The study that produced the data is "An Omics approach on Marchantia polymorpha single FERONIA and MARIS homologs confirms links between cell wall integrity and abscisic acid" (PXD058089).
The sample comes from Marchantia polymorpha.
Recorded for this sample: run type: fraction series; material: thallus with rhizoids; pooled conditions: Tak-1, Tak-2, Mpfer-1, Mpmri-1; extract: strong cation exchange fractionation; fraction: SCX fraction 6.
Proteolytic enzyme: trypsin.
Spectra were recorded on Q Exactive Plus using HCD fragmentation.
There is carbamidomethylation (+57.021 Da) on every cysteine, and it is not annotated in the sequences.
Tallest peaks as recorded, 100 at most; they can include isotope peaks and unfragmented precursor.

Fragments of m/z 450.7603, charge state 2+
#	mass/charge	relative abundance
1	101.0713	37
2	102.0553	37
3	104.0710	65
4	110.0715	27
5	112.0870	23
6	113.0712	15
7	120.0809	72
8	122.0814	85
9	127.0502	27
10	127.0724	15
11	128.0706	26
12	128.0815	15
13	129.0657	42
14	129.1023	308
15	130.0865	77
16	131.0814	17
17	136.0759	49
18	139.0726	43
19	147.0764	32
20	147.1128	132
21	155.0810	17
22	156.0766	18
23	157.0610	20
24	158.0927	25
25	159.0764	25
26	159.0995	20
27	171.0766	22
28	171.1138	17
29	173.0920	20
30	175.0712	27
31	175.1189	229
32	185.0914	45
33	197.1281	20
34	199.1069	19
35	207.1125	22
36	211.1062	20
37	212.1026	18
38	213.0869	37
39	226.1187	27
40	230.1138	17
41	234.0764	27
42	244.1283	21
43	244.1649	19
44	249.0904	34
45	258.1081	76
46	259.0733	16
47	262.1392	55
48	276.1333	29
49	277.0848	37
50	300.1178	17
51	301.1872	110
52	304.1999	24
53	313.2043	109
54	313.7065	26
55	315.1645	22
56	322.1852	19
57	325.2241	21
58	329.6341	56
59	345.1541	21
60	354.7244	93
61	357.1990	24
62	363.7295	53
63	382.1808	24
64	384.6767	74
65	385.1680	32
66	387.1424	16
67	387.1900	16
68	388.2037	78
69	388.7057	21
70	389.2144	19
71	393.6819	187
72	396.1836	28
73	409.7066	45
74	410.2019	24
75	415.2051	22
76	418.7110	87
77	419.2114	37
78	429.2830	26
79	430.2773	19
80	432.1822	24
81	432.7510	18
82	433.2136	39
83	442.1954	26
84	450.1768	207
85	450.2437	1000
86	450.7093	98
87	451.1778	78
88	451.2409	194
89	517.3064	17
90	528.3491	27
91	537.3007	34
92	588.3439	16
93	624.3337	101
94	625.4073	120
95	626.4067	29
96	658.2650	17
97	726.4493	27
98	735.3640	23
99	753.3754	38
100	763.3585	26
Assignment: SSTPVKPGK
Confidence: secure, 99%
Alternatives: none close
Modifications: none | Error: -1.8 ppm | Bonds covered: 6 of 8 | Measured neutral mass: 899.506 Da | Residues whose order the peaks leave open: P7-G8
Peak annotations:
129.1023,y1-H2O
130.0865,y1-NH3
147.0764,a2
147.1128,y1
157.0610,b2-H2O
175.0712,b2
258.1081,b3-H2O
301.1872,y3
313.2043,y6++
313.7065,y6++ isotope
325.2241,int. PVK
354.7244,y7-H2O++
363.7295,y7++
429.2830,y4
528.3491,y5
625.4073,y6
626.4067,y6 isotope
726.4493,y7